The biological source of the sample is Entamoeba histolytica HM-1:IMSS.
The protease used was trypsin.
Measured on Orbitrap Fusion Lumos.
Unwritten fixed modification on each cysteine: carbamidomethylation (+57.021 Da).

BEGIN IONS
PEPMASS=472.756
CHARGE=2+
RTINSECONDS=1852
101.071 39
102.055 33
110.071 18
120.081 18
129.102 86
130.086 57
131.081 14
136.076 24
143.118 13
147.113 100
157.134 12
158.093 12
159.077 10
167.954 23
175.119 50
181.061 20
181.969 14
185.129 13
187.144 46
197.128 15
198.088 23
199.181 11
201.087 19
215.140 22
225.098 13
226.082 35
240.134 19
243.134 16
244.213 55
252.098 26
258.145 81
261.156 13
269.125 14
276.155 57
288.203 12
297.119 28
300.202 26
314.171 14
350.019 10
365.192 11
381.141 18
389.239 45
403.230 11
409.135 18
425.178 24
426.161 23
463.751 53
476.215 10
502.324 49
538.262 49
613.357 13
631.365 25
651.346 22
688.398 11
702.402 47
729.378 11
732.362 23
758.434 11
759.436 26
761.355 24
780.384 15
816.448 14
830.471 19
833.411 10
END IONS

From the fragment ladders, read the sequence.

Precursor m/z = 472.756, charge = 2+, neutral mass = 943.497 Da.

y ladder, read from the C-terminal end, beginning with water plus a proton (19.018):
y1 147.113: +128.095 = K
y2 276.155: +129.042 = E
y3 389.239: +113.084 = L/I
y4 502.324: +113.085 = L/I
y5 631.365: +129.041 = E
y6 702.402: +71.037 = A
y7 816.448: +114.046 = N
Final y -> MH+: 128.06 = Q

QNAELIEK matches; calculated mass 943.497 Da. The steps do not tell L from I, so the letters chosen there are not shown by the ladders.

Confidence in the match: 99%
Interpreted peaks:
  147.113 y1
  276.155 y2
  389.239 y3
  502.324 y4
  631.365 y5
  702.402 y6
  816.448 y7
  129.102 y1-H2O
  130.086 y1-NH3
  258.145 y2-H2O
  613.357 y5-H2O
  225.098 b2-H2O
  226.082 b2-NH3
  297.119 b3-NH3
  425.178 b4-H2O
  426.161 b4-NH3
  538.262 b5-H2O
  651.346 b6-H2O
  780.384 b7-H2O
  101.071 a1
  463.751 precursor-H2O 2+
  201.087 int(AE)
  215.140 int(EL-CO)
  243.134 int(EL)
  314.171 int(AEL)
  102.055 E immonium